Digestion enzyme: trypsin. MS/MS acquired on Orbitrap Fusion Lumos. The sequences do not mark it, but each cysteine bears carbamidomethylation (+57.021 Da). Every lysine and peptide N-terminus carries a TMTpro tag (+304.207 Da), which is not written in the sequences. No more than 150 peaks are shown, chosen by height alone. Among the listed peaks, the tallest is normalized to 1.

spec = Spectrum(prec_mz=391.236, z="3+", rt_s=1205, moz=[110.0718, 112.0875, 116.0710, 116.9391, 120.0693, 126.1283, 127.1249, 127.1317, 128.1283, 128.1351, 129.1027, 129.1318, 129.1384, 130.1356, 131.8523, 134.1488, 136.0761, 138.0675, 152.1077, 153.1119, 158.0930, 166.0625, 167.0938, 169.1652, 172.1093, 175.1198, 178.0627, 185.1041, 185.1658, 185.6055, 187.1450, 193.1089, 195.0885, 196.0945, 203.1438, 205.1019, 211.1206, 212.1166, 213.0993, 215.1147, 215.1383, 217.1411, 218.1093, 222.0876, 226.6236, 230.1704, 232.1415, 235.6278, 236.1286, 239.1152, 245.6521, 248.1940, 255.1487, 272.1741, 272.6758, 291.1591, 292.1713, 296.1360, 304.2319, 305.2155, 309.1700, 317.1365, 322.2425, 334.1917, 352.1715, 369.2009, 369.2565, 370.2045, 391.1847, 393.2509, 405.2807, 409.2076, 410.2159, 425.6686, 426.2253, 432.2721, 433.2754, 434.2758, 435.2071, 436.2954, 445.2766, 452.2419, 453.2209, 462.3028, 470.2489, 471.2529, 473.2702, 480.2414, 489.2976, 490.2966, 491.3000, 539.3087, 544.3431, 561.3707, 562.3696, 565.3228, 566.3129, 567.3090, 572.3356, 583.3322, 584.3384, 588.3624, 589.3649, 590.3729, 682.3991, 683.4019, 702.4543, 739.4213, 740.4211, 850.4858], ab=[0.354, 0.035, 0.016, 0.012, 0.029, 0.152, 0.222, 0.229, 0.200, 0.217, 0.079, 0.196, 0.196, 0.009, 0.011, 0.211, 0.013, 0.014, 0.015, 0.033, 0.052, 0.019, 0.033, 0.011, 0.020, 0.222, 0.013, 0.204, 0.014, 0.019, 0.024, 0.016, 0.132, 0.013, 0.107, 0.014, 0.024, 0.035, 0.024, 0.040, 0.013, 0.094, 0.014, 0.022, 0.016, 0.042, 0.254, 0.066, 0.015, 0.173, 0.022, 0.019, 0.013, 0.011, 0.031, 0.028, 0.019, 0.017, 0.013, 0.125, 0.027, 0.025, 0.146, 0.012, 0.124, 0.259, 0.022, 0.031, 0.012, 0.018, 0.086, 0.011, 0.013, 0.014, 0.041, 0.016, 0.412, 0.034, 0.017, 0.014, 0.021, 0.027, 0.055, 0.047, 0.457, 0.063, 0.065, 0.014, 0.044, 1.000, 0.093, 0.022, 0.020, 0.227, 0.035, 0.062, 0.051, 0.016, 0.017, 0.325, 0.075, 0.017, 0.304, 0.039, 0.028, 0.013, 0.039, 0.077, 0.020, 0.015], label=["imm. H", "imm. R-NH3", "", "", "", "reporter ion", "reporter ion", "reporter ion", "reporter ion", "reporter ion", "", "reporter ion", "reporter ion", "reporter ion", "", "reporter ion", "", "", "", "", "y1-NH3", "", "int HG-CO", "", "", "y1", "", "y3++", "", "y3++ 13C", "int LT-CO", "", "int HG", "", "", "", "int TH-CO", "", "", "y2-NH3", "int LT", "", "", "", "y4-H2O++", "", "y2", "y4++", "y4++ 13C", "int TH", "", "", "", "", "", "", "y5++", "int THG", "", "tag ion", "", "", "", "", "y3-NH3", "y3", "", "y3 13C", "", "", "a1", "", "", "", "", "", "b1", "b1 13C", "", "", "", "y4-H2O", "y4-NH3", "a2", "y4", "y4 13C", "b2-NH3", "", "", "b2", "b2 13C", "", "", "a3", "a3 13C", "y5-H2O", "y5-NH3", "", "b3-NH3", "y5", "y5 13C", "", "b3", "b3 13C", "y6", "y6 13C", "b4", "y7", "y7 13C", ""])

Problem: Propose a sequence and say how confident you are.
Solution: QGVLTHGR (prob. 99%)